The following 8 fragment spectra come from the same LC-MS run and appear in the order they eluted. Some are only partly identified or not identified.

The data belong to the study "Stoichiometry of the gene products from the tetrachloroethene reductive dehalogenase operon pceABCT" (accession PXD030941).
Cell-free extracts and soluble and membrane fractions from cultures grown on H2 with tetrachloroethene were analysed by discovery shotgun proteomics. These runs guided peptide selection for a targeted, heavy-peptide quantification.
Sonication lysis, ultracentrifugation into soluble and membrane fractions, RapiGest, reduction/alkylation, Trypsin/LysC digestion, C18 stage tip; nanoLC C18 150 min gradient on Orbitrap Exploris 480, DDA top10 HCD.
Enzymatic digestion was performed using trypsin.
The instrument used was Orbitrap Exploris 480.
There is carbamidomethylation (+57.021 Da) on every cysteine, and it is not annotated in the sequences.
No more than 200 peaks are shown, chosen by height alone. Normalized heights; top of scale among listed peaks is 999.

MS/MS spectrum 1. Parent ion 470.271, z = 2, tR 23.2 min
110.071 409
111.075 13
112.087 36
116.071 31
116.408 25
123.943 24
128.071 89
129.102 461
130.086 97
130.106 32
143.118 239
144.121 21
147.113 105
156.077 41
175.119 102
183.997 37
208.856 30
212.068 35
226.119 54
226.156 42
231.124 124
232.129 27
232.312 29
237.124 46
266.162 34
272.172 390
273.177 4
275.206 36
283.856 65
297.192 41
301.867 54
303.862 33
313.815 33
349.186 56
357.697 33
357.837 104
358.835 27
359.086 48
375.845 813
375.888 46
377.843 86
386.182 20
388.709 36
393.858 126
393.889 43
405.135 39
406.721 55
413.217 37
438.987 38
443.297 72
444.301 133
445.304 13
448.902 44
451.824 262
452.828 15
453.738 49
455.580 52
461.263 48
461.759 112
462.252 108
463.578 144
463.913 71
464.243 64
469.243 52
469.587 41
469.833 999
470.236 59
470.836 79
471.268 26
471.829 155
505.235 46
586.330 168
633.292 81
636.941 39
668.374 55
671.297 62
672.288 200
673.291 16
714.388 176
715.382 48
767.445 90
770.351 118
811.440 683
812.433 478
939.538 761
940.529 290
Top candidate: KPQGKEPR
Match confidence: 0.70
Other contenders: something else (prob. 0.30)
Ion assignments: 112.087 (imm(R-NH3)); 175.119 (y1); 226.156 (b2); 272.172 (y2); 273.177 (y2 13C); 349.186 (y6-NH3++); 357.697 (y6++); 461.263 (precursor-H2O++); 461.759 (precursor-NH3++); 586.330 (y5); 668.374 (b6); 714.388 (y6); 811.440 (y7); 939.538 (precursor)

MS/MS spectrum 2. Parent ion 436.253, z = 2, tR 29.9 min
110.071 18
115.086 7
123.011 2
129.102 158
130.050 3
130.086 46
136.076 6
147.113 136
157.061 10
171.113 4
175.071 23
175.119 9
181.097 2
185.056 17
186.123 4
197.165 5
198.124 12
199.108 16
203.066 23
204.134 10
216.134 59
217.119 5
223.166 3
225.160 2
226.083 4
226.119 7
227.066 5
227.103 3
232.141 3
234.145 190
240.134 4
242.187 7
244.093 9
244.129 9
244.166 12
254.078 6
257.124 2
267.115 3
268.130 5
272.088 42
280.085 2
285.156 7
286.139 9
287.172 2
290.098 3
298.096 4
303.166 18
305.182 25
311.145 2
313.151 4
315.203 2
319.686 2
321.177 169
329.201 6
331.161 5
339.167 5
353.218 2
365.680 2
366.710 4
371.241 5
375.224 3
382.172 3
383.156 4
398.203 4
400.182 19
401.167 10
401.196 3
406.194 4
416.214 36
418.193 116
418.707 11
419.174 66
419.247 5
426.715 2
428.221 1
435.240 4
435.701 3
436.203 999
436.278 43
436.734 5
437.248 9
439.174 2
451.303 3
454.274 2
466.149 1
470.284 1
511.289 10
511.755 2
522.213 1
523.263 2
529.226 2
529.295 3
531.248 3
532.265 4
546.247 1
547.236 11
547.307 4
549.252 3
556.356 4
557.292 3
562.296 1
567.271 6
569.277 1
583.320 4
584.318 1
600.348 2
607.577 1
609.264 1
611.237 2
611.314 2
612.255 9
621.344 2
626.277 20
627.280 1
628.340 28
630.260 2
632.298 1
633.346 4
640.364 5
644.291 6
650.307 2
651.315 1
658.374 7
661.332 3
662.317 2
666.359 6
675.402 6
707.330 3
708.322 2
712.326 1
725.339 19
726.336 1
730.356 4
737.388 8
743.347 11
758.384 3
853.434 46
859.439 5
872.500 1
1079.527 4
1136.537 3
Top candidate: no confident match

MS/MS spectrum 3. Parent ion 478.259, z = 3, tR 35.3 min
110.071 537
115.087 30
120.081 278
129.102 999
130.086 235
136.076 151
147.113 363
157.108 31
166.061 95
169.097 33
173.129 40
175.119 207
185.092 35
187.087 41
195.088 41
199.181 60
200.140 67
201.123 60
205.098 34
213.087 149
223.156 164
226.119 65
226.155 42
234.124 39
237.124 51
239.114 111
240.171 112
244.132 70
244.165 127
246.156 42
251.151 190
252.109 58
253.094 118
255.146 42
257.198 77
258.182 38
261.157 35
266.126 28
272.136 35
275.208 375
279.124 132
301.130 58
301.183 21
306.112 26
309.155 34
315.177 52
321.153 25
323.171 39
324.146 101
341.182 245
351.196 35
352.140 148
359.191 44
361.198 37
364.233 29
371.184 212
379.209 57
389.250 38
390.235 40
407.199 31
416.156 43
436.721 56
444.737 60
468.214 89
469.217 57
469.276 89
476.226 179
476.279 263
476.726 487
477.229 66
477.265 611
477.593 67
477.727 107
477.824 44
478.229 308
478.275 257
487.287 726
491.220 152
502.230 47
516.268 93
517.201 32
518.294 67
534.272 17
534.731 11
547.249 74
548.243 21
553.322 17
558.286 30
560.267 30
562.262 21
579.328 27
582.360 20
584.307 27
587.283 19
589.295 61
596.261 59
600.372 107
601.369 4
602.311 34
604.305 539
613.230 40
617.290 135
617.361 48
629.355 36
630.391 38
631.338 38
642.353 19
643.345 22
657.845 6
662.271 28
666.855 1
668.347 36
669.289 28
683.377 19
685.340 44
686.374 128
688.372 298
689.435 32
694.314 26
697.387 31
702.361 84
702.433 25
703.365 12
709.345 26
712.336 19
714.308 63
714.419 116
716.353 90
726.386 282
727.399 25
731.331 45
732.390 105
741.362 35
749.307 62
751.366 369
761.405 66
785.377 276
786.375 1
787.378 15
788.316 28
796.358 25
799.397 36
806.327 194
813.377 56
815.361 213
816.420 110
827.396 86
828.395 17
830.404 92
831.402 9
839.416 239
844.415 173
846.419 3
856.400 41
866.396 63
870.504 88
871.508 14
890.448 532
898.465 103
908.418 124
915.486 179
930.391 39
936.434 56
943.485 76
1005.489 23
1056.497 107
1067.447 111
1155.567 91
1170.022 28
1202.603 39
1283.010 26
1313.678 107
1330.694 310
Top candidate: KITGDSVDVEGGKK
Match confidence: 0.45
Other contenders: something else (prob. 0.55)
Ion assignments: 129.102 (y1-H2O); 130.086 (y1-NH3); 147.113 (y1); 257.198 (y2-H2O); 258.182 (y2-NH3); 275.208 (y2); 351.196 (b7++); 389.250 (y4); 518.294 (y5); 584.307 (b6-H2O); 587.283 (y12-H2O++); 602.311 (b6); 617.361 (y6); 683.377 (b7-H2O); 732.390 (y7); 799.397 (b8-NH3); 816.420 (b8); 898.465 (b9-NH3); 915.486 (b9)
Probable co-eluting peptide: LHQCGLPK/2 at m/z 476.75, with 244.165 (y2); 251.151 (b2); 379.209 (b3); 596.261 (b5); 702.361 (y6); 709.345 (b6); 839.416 (y7)

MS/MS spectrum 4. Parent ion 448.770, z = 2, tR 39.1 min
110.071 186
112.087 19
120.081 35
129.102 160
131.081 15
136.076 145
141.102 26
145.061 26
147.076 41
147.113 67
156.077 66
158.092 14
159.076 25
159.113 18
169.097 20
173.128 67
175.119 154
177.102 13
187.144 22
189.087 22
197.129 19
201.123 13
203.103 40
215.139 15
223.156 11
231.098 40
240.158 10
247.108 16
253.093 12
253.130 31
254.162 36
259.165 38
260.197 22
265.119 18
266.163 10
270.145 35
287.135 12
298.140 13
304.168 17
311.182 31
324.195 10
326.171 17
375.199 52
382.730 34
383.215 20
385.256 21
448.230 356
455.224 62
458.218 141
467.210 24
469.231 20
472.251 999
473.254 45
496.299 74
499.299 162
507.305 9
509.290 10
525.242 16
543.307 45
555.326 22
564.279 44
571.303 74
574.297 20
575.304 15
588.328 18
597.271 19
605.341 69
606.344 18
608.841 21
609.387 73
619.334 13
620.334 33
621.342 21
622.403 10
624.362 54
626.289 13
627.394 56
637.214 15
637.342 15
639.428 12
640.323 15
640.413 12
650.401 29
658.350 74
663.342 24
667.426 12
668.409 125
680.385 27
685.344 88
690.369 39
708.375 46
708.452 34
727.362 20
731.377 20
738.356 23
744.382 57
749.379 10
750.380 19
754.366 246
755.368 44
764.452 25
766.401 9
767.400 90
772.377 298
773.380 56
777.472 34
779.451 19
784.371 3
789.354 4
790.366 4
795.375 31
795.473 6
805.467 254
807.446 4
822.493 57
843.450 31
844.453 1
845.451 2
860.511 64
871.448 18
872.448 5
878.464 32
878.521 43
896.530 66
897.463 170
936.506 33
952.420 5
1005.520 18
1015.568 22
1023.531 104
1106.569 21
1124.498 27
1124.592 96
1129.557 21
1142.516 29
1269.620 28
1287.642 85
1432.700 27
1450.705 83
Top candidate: TSVIIAHR
Match confidence: 0.80
Other contenders: something else (prob. 0.20)
Ion assignments: 110.071 (imm(H)); 112.087 (imm(R-NH3)); 158.092 (y1-NH3); 175.119 (y1); 189.087 (b2); 270.145 (b3-H2O); 383.215 (y3); 496.299 (y4); 609.387 (y5); 708.452 (y6); 777.472 (y7-H2O); 896.530 (precursor)
Probable co-eluting peptide: RPGM[Oxidation]INSVPAER/3 at m/z 448.23, with 254.162 (b2); 311.182 (b3); 375.199 (y3); 458.218 (b4); 472.251 (y4); 571.303 (b5); 658.350 (y6); 685.344 (b6); 772.377 (b7); 871.448 (b8)

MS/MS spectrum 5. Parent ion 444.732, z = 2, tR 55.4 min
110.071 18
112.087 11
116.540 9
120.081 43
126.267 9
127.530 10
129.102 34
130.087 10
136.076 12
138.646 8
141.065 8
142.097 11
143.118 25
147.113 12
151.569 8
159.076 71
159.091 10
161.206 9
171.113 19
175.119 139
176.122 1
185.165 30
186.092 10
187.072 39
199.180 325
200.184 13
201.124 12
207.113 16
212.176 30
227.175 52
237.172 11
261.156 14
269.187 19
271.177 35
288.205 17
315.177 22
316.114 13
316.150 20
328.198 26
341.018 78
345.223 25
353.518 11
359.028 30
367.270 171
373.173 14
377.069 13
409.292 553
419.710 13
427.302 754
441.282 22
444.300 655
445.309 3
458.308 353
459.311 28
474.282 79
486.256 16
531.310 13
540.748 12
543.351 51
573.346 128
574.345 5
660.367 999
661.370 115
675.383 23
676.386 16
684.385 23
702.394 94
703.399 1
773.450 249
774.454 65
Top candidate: DAEVWIR
Match confidence: 0.85
Other contenders: something else (prob. 0.15)
Ion assignments: 112.087 (imm(R-NH3)); 159.076 (a2); 159.091 (imm(W)); 175.119 (y1); 176.122 (y1 13C); 187.072 (b2); 271.177 (y2-NH3); 288.205 (y2); 316.114 (b3); 474.282 (y3); 573.346 (y4); 574.345 (y4 13C); 684.385 (y5-H2O); 702.394 (y5); 703.399 (y5 13C)

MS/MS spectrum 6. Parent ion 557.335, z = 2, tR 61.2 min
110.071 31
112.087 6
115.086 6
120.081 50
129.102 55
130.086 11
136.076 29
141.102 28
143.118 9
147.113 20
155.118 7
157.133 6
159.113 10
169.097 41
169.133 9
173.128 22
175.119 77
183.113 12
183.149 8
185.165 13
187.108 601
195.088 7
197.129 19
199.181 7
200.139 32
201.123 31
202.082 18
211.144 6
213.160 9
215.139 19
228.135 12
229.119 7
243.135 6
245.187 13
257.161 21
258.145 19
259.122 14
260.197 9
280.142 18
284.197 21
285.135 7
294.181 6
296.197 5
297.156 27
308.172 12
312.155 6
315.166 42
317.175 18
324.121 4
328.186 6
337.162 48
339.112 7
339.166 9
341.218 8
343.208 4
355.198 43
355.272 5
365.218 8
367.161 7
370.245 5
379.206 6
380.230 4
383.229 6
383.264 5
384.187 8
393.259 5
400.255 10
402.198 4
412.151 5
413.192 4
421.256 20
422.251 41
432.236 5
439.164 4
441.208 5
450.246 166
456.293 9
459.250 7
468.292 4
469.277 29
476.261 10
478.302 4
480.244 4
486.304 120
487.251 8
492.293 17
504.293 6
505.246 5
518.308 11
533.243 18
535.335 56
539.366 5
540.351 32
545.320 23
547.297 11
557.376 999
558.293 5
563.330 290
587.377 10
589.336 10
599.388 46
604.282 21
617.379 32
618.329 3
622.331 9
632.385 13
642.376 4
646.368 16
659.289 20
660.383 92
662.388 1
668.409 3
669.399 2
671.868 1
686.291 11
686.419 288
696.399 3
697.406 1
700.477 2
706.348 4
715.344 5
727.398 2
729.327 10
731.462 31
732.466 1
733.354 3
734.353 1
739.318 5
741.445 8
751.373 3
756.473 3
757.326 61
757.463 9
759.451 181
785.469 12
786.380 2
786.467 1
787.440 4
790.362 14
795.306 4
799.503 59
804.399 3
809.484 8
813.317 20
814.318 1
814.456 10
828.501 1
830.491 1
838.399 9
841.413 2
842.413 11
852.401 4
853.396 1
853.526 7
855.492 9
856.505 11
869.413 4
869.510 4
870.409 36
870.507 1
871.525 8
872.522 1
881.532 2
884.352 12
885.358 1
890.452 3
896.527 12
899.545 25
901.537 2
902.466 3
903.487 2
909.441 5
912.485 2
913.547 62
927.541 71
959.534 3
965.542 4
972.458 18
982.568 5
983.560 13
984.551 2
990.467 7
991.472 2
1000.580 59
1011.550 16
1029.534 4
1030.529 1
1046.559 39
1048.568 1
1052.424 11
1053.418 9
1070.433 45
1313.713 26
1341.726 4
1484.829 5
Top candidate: LSNISIPTLR
Match confidence: 0.99
Ion assignments: 112.087 (imm(R-NH3)); 173.128 (a2); 175.119 (y1); 183.113 (b2-H2O); 201.123 (b2); 297.156 (b3-H2O); 315.166 (b3); 400.255 (y7++); 402.198 (SNIS internal); 468.292 (y4-H2O); 469.277 (y4-NH3); 486.304 (y4); 599.388 (y5); 668.409 (y6-H2O); 669.399 (y6-NH3); 686.419 (y6); 799.503 (y7); 896.527 (y8-NH3); 913.547 (y8); 982.568 (y9-H2O); 983.560 (y9-NH3); 1000.580 (y9)

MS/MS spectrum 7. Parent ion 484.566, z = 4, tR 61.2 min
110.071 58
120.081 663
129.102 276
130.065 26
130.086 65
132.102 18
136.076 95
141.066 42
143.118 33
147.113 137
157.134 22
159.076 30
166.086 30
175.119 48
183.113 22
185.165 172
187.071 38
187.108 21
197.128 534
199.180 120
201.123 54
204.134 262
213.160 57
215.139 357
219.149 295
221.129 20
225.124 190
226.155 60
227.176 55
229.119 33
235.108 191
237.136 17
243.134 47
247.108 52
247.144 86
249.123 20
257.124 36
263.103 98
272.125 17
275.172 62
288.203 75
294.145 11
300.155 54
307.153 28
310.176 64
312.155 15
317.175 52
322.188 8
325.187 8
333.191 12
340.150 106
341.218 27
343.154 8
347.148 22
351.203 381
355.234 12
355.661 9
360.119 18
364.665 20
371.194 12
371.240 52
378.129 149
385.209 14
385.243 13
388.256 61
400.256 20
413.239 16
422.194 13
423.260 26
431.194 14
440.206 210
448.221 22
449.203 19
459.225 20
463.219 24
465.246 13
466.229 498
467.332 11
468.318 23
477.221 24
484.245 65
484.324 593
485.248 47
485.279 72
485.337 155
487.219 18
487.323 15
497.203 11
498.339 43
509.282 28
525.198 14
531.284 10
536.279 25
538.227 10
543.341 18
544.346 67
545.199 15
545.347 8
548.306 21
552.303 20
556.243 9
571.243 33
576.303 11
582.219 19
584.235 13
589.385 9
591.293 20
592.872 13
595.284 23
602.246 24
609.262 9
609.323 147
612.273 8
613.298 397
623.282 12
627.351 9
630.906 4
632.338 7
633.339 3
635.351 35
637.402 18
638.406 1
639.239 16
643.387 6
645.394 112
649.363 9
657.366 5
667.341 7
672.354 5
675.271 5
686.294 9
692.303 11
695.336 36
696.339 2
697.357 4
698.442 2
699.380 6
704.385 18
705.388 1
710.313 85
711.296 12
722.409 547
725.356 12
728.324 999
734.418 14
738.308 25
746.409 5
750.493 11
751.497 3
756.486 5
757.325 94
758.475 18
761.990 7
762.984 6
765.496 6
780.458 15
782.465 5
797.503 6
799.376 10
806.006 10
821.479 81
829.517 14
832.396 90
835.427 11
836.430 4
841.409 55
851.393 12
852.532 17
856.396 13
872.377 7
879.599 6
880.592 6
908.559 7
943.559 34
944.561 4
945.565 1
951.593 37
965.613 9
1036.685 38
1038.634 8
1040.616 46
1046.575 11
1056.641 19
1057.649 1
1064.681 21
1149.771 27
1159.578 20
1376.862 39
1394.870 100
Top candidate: ILVSKPLKINALTGVIGAK
Match confidence: 0.90
Ion assignments: 129.102 (y1-H2O); 130.086 (y1-NH3); 147.113 (y1); 199.180 (a2); 201.123 (y2-NH3); 227.176 (b2); 275.172 (y3); 388.256 (y4); 487.323 (y5); 544.346 (y6); 545.347 (y6 13C); 589.385 (b11++); 592.872 (y12++); 645.394 (y7); 758.475 (y8); 761.990 (y15++); 765.496 (b15-H2O++); 829.517 (y9); 879.599 (b8); 943.559 (y10); 944.561 (y10 13C); 945.565 (y10 13C2); 1038.634 (y11-H2O); 1056.641 (y11); 1057.649 (y11 13C); 1376.862 (y14-H2O); 1394.870 (y14)

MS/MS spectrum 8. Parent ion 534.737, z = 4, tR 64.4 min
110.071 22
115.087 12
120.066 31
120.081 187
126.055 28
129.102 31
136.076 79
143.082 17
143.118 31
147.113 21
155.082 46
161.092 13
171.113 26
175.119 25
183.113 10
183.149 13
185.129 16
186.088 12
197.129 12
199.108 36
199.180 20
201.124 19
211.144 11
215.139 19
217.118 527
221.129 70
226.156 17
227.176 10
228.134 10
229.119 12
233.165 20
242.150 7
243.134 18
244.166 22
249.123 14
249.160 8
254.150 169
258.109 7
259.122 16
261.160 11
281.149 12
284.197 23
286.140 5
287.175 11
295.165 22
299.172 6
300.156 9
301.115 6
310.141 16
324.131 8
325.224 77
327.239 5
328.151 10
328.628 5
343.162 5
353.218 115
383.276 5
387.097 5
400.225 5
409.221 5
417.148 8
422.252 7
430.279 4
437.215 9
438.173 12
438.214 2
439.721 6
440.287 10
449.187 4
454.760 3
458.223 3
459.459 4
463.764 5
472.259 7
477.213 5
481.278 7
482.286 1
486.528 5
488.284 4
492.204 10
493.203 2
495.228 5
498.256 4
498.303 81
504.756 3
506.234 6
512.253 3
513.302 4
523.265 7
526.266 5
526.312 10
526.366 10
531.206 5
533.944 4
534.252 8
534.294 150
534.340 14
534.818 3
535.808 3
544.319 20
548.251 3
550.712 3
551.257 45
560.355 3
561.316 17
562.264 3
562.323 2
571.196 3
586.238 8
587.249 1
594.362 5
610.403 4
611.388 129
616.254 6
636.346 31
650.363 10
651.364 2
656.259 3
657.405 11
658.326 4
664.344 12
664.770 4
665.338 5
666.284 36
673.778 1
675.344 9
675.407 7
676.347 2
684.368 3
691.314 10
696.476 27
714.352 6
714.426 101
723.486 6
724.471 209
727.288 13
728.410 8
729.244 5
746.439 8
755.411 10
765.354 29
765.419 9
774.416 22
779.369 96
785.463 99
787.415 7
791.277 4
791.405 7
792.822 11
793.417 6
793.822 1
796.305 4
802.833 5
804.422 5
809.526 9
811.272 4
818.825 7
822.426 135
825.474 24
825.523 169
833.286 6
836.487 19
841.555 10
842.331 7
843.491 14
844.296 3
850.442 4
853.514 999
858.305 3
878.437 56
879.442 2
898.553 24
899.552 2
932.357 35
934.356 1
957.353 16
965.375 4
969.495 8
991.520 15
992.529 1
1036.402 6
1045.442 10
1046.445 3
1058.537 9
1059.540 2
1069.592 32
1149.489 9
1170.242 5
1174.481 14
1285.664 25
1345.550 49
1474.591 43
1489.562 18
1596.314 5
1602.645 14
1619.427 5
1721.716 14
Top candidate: no confident match